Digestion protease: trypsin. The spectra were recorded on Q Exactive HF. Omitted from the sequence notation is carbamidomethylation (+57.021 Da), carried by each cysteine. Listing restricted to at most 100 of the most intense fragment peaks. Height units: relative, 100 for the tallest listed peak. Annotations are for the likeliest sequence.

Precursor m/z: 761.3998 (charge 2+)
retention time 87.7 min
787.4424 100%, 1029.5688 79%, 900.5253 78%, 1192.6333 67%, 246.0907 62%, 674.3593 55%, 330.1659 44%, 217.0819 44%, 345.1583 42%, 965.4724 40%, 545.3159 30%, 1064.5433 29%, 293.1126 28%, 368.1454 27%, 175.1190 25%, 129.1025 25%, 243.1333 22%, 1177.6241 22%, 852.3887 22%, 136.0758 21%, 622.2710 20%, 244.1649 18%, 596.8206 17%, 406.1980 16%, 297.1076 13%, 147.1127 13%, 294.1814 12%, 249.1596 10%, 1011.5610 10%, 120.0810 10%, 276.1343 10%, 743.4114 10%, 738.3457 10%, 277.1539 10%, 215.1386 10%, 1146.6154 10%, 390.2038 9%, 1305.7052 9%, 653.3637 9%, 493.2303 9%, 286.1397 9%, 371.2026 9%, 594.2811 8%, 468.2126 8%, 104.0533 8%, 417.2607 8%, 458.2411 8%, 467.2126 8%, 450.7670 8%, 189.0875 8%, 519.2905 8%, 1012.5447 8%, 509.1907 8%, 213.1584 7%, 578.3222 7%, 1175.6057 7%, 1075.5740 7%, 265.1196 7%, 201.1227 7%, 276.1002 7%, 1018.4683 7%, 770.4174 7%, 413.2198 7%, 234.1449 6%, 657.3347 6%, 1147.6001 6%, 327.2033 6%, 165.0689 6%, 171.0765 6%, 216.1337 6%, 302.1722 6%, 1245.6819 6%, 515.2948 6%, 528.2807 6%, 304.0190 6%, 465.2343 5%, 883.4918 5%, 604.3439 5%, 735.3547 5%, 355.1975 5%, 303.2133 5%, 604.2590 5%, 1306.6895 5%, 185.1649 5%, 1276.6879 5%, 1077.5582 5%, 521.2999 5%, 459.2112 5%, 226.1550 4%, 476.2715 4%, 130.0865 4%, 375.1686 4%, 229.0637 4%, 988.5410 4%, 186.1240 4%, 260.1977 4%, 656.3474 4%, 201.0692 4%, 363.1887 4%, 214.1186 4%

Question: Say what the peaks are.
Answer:
mz,ion
787.4424,y6
1029.5688,y8
900.5253,y7
1192.6333,y9
674.3593,y5
330.1659,b3
217.0819,b2
545.3159,y4
293.1126,internal YE
175.1190,y1
243.1333,internal EI
136.0758,Imm-Y
622.2710,b5
596.8206,y9²⁺
406.1980,internal IYE
249.1596,internal IY-CO
1011.5610,y8-H2O
277.1539,internal IY
215.1386,internal EI-CO
1305.7052,y10
653.3637,y10²⁺
493.2303,b4
371.2026,internal QNK
594.2811,a5
417.2607,y3
450.7670,y7²⁺
189.0875,a2
1012.5447,y8-NH3
1175.6057,y9-NH3
265.1196,internal YE-CO
770.4174,y6-NH3
657.3347,y5-NH3
302.1722,a3
465.2343,a4
883.4918,y7-NH3
735.3547,b6
303.2133,y2
604.2590,b5-H2O
656.3474,y5-H2O

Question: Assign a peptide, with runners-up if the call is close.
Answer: TDIYEILEQNKR, 99%

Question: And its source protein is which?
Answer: PP-loop family protein (HCCG_01574, A0ABN0BC56), residues 112 to 123.

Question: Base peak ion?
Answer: The signal at m/z 787.4424 corresponds to y6, namely the last 6 residues (LEQNKR), charge 1+.